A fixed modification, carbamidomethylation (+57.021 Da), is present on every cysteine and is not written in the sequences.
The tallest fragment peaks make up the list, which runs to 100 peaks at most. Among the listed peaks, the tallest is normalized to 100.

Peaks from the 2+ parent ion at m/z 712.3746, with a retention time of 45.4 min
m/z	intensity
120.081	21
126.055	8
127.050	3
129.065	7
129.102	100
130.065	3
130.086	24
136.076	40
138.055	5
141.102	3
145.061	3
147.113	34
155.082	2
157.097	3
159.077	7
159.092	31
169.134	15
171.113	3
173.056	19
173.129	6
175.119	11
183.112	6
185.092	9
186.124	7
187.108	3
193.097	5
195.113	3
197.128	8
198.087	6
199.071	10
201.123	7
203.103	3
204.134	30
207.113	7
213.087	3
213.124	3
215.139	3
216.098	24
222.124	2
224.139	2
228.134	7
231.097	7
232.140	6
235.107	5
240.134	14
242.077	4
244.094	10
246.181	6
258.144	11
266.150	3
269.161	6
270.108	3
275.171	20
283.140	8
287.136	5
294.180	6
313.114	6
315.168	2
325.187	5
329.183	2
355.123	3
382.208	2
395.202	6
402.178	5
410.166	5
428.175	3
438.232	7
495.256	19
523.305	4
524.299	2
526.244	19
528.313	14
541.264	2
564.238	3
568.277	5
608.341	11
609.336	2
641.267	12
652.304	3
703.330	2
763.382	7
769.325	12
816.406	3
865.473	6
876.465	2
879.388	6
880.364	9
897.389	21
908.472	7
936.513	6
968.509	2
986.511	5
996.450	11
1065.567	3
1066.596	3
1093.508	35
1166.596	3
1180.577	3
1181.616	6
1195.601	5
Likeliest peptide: KETEAGSILGYAGK
ID confidence: 0.99
Also possible: n/a
PTMs: none; Formula: C62H102N16O22; Calculated mass: 1422.7355 Da; Share of listed intensity explained: 42%; Bond coverage: 11 of 13; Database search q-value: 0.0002; Organism: Treponema denticola; Measured neutral mass: 1422.735 Da
Peaks accounted for:
129.102  y1-H2O
136.076  imm(Y)
147.113  y1
204.134  y2
216.098  int AGS
130.086  y1-NH3
275.171  y3
495.256  y5
240.134  b2-H2O
608.341  y6
258.144  b2
438.232  y4
186.124  y2-H2O
198.087  int AGS-H2O
865.473  y9
936.513  y10
986.511  b10
1166.596  y12
816.406  b8
1065.567  y11
187.108  y2-NH3
541.264  b5-H2O
703.330  b7
329.183  int AGSI
968.509  b10-H2O

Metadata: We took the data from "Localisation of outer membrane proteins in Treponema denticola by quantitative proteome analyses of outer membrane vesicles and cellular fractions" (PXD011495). In terms of species, the sample is from Treponema denticola ATCC 35405. Label-free proteomics of Treponema denticola outer membrane vesicles and cellular fractions to localise outer membrane proteins and lipoproteins. Whole cell samples are compared with other fractions across replicates. Experimental condition: strain: ATCC 35405. Proteins were proteolysed with trypsin. MS used: Q Exactive.